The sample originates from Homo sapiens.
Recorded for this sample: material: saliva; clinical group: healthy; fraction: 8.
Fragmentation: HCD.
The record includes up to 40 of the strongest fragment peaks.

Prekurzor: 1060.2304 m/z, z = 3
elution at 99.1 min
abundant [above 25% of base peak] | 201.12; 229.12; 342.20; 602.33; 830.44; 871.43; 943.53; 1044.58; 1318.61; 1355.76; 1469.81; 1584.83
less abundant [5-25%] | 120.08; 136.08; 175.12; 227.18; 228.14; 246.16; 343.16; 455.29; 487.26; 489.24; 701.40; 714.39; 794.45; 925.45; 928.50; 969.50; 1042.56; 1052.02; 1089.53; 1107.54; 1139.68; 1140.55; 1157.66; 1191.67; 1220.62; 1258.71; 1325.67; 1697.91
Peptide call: PDESEVVVERDIILDNPTLTLEVLNEAR (high)
Chemical formula: C137H228N36O50
Theoretical neutral mass: 3177.6405 Da
Error: +9.1 ppm
Share of listed intensity explained: 71%
Backbone bonds with an ion: 15 of 27
Protein match: Protein-glutamine gamma-glutamyltransferase E (TGM3, Q08188)
Taxon: Homo sapiens
Order not shown by the fragments: P1-R10, D11-I13, N25-E26
Ion assignments:
| m/z | ion |
|---|---|
| 175.12 | y1 |
| 201.12 | int EV-CO |
| 227.18 | int II |
| 228.14 | int LN |
| 229.12 | int EV |
| 246.16 | y2 |
| 342.20 | int DII |
| 343.16 | int LDN |
| 455.29 | int DIIL |
| 489.24 | y4 |
| 602.33 | y5 |
| 701.40 | y6 |
| 830.44 | y7 |
| 943.53 | y8 |
| 1044.58 | y9 |
| 1140.55 | b10 |
| 1157.66 | y10 |
| 1258.71 | y11 |
| 1355.76 | y12 |
| 1469.81 | y13 |
| 1584.83 | y14 |
| 1697.91 | y15 |